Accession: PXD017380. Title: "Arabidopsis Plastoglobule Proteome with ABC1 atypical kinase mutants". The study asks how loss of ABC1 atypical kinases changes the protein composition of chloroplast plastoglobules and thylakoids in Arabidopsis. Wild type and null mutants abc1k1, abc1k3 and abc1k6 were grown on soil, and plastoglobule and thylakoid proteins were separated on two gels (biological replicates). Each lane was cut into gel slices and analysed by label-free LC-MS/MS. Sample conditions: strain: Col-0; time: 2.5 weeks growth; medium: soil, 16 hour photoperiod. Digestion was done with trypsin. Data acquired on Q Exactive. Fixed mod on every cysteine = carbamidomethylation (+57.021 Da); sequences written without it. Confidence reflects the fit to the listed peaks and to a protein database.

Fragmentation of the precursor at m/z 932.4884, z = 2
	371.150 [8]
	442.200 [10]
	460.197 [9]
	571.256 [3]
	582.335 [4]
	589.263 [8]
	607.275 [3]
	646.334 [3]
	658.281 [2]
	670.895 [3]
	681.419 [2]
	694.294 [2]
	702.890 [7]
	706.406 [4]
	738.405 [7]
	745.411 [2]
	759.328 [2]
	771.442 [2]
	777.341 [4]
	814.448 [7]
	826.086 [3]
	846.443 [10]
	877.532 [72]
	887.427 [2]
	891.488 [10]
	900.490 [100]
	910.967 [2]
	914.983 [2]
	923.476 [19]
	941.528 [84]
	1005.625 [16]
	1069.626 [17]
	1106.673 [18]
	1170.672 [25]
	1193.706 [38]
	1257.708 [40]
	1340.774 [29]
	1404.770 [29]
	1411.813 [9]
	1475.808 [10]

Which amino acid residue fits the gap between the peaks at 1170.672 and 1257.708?
The spacing comes out at 87.036. That corresponds to serine (S), residue mass 87.032.

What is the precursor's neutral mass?
A neutral mass of 1862.962 Da follows from (m/z − 1.00728) × 2.

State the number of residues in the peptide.
17 residues.

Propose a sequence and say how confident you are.
TASEAFSTKPVVM[Oxidation]INPR
How sure: 99%

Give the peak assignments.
[(371.15, "b4-H2O"), (442.20, "b5-H2O"), (460.20, "b5"), (582.34, "y5-CH4SO"), (589.26, "b6-H2O"), (607.28, "b6"), (646.33, "y5"), (694.29, "b7"), (702.89, "y12(2+)"), (706.41, "y13-CH4SO(2+)"), (738.41, "y13(2+)"), (745.41, "y6"), (777.34, "b8-H2O"), (814.45, "y15-CH4SO(2+)"), (846.44, "y15(2+)"), (877.53, "y8-CH4SO"), (900.49, "parent-CH4SO(2+)"), (923.48, "parent-H2O(2+)"), (941.53, "y8"), (1005.63, "y9-CH4SO"), (1069.63, "y9"), (1106.67, "y10-CH4SO"), (1170.67, "y10"), (1193.71, "y11-CH4SO"), (1257.71, "y11"), (1340.77, "y12-CH4SO"), (1404.77, "y12"), (1411.81, "y13-CH4SO"), (1475.81, "y13")]

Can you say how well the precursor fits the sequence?
Calculated m/z 932.4853 implies an error of +3.3 ppm.

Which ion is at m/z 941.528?
m/z 941.528, ion y8, the last 8 residues (PVVMINPR), charge 1+.

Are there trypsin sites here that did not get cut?
None were missed.

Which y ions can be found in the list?
y5, y6, y8, y9, y10, y11, y12, y13 and y15.